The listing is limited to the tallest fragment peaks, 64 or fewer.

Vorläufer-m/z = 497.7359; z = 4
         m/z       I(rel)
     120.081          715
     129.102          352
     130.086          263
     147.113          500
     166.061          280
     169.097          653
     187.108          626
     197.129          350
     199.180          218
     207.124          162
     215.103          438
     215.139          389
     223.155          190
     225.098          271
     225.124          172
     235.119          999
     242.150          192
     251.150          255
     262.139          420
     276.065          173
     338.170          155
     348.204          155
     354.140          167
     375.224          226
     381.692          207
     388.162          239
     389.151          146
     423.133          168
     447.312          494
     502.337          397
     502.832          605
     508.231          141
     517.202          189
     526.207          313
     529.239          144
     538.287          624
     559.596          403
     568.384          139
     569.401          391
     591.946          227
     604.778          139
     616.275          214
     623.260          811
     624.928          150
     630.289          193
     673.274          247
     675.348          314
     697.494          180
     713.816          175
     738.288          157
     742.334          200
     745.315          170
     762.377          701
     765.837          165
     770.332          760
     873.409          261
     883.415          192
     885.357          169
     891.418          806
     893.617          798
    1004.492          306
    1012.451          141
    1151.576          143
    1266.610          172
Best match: VDPHLC(+57.02)DFLESHYLDK
Conf.: 0.99
Modified residues: carbamidomethylation on C6
Molecular formula: C89H130N22O28S
Precursor error: -0.0 ppm
Assignments: 147.113 (y1), 262.139 (y2), 375.224 (y3), 538.287 (y4), 675.348 (y5), 762.377 (y6), 381.692 (y6^2), 891.418 (y7), 1151.576 (y9), 1266.610 (y10), 713.816 (y11^2), 559.596 (y13^3), 591.946 (y14^3), 630.289 (y15^3), 215.103 (b2), 129.102 (y1-H2O), 130.086 (y1-NH3), 873.409 (y7-H2O), 604.778 (b10-H2O^2), 187.108 (a2), 348.204 (internal PHL), 354.140 (internal ESH), 388.162 (internal SHY), 389.151 (internal LC(+57.02)D), 423.133 (internal C(+57.02)DF), 508.231 (internal PHLC(+57.02)), 517.202 (internal ESHY), 526.207 (internal HLC(+57.02)D), 529.239 (internal HYLD), 623.260 (internal PHLC(+57.02)D), 770.332 (internal PHLC(+57.02)DF), 120.081 (Imm-F)

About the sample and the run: Organism: Mus musculus. The sample: strain: CD-1 IGS. Digestion: trypsin. The data come from Orbitrap Fusion.